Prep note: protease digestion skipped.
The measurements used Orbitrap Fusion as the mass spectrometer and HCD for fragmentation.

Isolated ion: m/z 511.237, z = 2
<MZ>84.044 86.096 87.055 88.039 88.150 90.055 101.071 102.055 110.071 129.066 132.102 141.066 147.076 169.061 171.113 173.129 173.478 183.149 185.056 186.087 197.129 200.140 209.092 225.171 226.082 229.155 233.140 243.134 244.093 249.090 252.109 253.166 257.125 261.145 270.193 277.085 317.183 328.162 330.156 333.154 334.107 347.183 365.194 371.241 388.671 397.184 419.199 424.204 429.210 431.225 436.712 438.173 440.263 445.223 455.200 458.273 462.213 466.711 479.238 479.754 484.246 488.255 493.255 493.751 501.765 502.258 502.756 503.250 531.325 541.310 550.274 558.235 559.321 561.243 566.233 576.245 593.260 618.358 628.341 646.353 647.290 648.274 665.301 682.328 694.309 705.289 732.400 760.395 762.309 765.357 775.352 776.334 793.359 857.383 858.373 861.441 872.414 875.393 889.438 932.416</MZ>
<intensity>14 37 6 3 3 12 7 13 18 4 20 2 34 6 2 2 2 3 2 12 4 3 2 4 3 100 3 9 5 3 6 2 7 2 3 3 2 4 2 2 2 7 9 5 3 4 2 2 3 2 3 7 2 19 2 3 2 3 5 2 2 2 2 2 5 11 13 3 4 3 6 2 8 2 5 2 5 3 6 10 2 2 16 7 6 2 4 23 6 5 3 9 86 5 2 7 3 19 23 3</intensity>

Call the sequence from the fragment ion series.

The neutral mass is 1020.459 Da for the 2+ precursor at m/z 511.237.

The y-ion series, read from the C-terminus, with a start of 19.018 (water plus a proton):
y1 90.055: +71.037 = A
y2 147.076: +57.021 = G
y4 317.183: +170.107 = a mass that would fit A + V, or G + L/I
y6 593.260: +276.077 = a mass that would fit E + M(+15.99)
y7 694.309: +101.049 = T
MH+ - last y ion: 327.16 = an unread stretch

With a proton (1.007) as the starting point, the b ladder from the N-terminus reads:
b2 186.087: +185.080 = a mass that would fit A + N, or G + Q
b3 257.125: +71.038 = A
b4 328.162: +71.037 = A
b5 429.210: +101.048 = T
b6 576.245: +147.035 = M(+15.99)
b7 705.289: +129.044 = E
b8 762.309: +57.020 = G
b9 875.393: +113.084 = L/I
b10 932.416: +57.023 = G
From: last b ion; to: whole peptide (MH+ - H2O); difference: 71.04 = A

These steps get as far as [185.080]AATM[Oxidation]EGLGA, leaving the gaps open. Leu and Ile weigh the same, so both are written L.

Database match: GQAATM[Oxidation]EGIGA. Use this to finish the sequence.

185.080 = GQ (calculated 185.080)
Peptide mass: 1020.455 Da (calculated).

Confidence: confident, 99%
Marked peaks:
y1 +A: 90.055
y2 +G: 147.076
y4 +GI: 317.183
y6 +M[Oxidation]E: 593.260
y7 +T: 694.309
b2 +GQ: 186.087
b3 +A: 257.125
b4 +A: 328.162
b5 +T: 429.210
b6 +M[Oxidation]: 576.245
b7 +E: 705.289
b8 +G: 762.309
b9 +I: 875.393
b10 +G: 932.416
y2-H2O: 129.066
b2-NH3: 169.061
b6-H2O: 558.235
b9-H2O: 857.383
b9-NH3: 858.373
precursor-CH4SO++: 479.238
internal M[Oxidation]EG: 334.107
imm E-H2O: 84.044
imm L/I: 86.096
imm Q: 101.071
imm E: 102.055
Likely co-fragmented peptide: RLTSTSNEL (2+, m/z 510.77): y1 132.102, y2 261.145, b2 270.193, b3 371.241, b4 458.273, b5 559.321, b6 646.353, b7 760.395, b8 889.438